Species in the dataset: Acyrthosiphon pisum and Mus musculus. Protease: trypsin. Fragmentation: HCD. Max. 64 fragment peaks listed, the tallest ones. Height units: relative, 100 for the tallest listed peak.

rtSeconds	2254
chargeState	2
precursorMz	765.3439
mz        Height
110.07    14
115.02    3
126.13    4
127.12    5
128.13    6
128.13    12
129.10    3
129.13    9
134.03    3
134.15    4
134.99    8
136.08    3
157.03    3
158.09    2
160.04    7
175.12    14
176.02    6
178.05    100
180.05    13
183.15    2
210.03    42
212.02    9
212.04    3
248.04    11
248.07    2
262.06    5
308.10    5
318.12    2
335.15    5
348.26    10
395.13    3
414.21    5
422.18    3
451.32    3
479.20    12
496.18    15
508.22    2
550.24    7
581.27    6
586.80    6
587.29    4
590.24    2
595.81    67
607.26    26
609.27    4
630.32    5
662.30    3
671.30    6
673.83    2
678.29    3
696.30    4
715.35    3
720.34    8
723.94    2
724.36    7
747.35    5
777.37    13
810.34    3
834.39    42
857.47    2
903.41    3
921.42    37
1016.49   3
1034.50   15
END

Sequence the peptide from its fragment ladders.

The 2+ precursor at m/z 765.3439 corresponds to a neutral mass of 1528.673 Da.

y series, read from the C-terminus, beginning at water plus a proton (19.018):
y1 175.12: +156.10 = R
y2 335.15: +160.03 = C(+57.02)
y3 422.18: +87.03 = S
y4 479.20: +57.02 = G
y5 550.24: +71.04 = A
y6 607.26: +57.02 = G
y7 720.34: +113.08 = L/I
y8 777.37: +57.03 = G
y9 834.39: +57.02 = G
y10 921.42: +87.03 = S
y11 1034.50: +113.08 = L/I
What is left from the last y ion to MH+: 495.18 = unidentified residues

With a proton (1.007) as the starting point, the b ladder from the N-terminus reads:
b? 496.18: +495.17 = unidentified residues
b? 609.27: +113.09 = L/I
b? 696.30: +87.03 = S
b? 810.34: +114.04 = tentatively N, or G + G

Result: [495.17 Da]LSGGLGAGSC[Carbamidomethyl]R, incomplete where a mass is shown. Any L could be I.

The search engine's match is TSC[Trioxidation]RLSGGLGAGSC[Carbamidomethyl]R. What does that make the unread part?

TSC[Trioxidation]R weighs 495.175, for the gap of 495.17.
Peptide mass: 1528.672 Da (calculated).

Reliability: strong
Matched peaks:
y1-NH3 158.09
y1 175.12
internal SC[Carbamidomethyl] 248.07
internal C[Trioxidation]R 308.10
y2-NH3 318.12
y2 335.15
internal SC[Trioxidation]R 395.13
y3 422.18
y4 479.20
b4 496.18
internal SC[Trioxidation]RL 508.22
y5 550.24
a5 581.27
y12-H2O++ 586.80
y12-NH3++ 587.29
y6-NH3 590.24
y12++ 595.81
y6 607.26
b5 609.27
y13-H2O++ 662.30
y13++ 671.30
b14++ 678.29
b6 696.30
y7 720.34
y8 777.37
b8 810.34
y9 834.39
y10-H2O 903.41
y10 921.42
y11-H2O 1016.49
y11 1034.50